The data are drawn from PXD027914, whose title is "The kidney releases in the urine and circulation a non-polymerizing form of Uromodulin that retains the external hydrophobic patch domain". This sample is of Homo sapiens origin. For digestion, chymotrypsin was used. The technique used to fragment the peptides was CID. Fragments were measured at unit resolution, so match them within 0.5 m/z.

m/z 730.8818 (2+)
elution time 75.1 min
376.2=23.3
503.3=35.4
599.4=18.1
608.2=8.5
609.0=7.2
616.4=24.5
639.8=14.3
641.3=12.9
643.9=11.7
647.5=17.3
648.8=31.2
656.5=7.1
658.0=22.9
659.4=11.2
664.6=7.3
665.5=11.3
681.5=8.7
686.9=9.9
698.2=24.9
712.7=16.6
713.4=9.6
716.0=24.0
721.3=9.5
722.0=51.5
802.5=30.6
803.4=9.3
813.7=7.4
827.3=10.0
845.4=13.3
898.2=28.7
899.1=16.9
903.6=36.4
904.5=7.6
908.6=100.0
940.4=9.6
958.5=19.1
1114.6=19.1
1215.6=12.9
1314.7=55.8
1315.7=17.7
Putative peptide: SIDELTGEIRTVQ
Estimated confidence: 0.99
Lower-ranked matches: n/a
Molecular formula: C61H105N17O24
Precursor error: -1.9 ppm
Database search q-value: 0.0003
Source protein: Cadherin-15 (CDH15, P55291)
Protein positions: 203-215
Species: Homo sapiens
Specificity: one end was not made by the enzyme
Order taken from the database: S1-L5, G7-E8
Peaks accounted for: {"y_4": 503.3, "y_5": 616.4, "y_7": 802.5, "y_8": 903.6, "b_6": 659.4, "b_8": 845.4, "b_9": 958.5, "b_10": 1114.6, "b_11": 1215.6, "b_12": 1314.7, "b_12^2": 658.0, "b_6-H2O": 641.3, "b_8-H2O": 827.3, "b_9-H2O": 940.4, "y_5-NH3 or b_11-H2O^2": 599.4, "prec-H2O^2": 722.0, "y_7 iso1": 803.4, "y_8 iso1": 904.5, "b_12 iso1": 1315.7}